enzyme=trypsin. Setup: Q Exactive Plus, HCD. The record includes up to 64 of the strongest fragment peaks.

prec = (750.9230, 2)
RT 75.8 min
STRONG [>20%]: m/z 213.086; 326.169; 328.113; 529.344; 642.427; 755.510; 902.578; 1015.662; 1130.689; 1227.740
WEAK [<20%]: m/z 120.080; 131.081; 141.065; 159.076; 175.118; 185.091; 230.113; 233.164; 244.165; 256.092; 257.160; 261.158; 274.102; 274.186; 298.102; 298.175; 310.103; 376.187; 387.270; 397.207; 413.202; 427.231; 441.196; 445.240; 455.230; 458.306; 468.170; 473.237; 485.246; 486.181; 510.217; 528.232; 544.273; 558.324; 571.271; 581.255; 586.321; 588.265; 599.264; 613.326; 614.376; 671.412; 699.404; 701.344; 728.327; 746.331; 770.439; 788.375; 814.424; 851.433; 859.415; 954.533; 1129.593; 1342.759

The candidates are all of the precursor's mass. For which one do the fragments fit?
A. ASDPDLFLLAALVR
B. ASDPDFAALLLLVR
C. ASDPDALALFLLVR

Candidate A: ASDPDLFLLAALVR.

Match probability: 99%
Ion assignments: {"y1+ +R": 175.118, "y2+ +V": 274.186, "y3+ +L": 387.270, "y4+ +A": 458.306, "y5+ +A": 529.344, "y6+ +L": 642.427, "y7+ +L": 755.510, "y8+ +F": 902.578, "y9+ +L": 1015.662, "y10+ +D": 1130.689, "y11+ +P": 1227.740, "y11++": 614.376, "y12+ +D": 1342.759, "b2+ +AS": 159.076, "b3+ +D": 274.102, "b5+ +PD": 486.181, "b6+ +L": 599.264, "b7+ +F": 746.331, "b8+ +L": 859.415, "y2-NH3+": 257.160, "b2-H2O+": 141.065, "b3-H2O+": 256.092, "b5-H2O+": 468.170, "b6-H2O+": 581.255, "b7-H2O+": 728.327, "a2+": 131.081, "a6+": 571.271, "DP-CO internal": 185.091, "DP internal": 213.086, "LF-CO internal": 233.164, "LF internal": 261.158, "PDL internal": 326.169, "DPD internal": 328.113, "DLF internal": 376.187, "DPDL internal": 441.196, "PDLF internal": 473.237, "PDLFL internal": 586.321, "PDLFLL internal": 699.404, "Imm-F": 120.080}